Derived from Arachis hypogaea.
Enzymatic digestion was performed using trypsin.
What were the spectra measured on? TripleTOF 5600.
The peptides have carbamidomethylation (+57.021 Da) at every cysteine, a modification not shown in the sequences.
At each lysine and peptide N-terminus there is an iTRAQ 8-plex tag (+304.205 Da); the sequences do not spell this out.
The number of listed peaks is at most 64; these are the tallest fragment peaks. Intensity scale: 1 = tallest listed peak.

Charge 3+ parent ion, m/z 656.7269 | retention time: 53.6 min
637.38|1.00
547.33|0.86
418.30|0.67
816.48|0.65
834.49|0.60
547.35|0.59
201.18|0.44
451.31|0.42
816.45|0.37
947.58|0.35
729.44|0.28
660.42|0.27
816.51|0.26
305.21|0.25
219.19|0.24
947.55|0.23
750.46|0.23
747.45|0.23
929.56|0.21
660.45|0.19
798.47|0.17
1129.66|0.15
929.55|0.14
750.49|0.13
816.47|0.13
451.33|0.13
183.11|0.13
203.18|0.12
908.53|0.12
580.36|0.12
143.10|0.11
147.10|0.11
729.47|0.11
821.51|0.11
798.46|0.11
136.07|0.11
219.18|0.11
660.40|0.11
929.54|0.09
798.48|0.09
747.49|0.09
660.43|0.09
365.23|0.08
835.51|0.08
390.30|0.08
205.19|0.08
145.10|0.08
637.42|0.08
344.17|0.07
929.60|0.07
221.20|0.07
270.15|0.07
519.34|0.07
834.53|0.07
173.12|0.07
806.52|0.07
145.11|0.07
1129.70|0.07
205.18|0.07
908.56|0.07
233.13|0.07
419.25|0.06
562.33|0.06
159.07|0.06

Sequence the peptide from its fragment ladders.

A precursor at m/z 656.7269 with charge 3+ means a neutral mass of 1967.159 Da.

Series: y; read from: C-terminus; start: water plus a proton (19.018):
y1 451.31: +432.29 = K(+304.21)
y2 580.36: +129.05 = E
y3 637.38: +57.02 = G
y4 750.46: +113.08 = L/I
y5 821.51: +71.05 = A
y6 908.53: +87.02 = S
Going from the last y ion to the whole peptide (MH+): 1059.64 = residues left unassigned

b series, read from the N-terminus, beginning at a proton (1.007):
b1 418.30: +417.29 = L/I with the terminal +304.21
b2 547.33: +129.03 = E
b3 660.42: +113.09 = L/I
b4 747.45: +87.03 = S
b5 834.49: +87.04 = S
b6 947.58: +113.09 = L/I

Joining the ladders at b 947.58 and y 908.53: 113.06 = L/I

Sequence matched: LELSSLLSALGEK (theoretical mass 1967.176 Da). Telling L from I takes more than these masses.

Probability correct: 99%
Labelled peaks: [(305.21, "whole tag"), (390.30, "a1"), (418.30, "b1"), (451.31, "y1"), (519.34, "a2"), (547.33, "b2"), (580.36, "y2"), (637.38, "y3"), (660.42, "b3"), (729.44, "b4-H2O"), (747.45, "b4"), (750.46, "y4"), (816.48, "b5-H2O"), (821.51, "y5"), (834.49, "b5"), (908.53, "y6"), (929.56, "b6-H2O"), (947.58, "b6"), (1129.66, "b8-H2O")]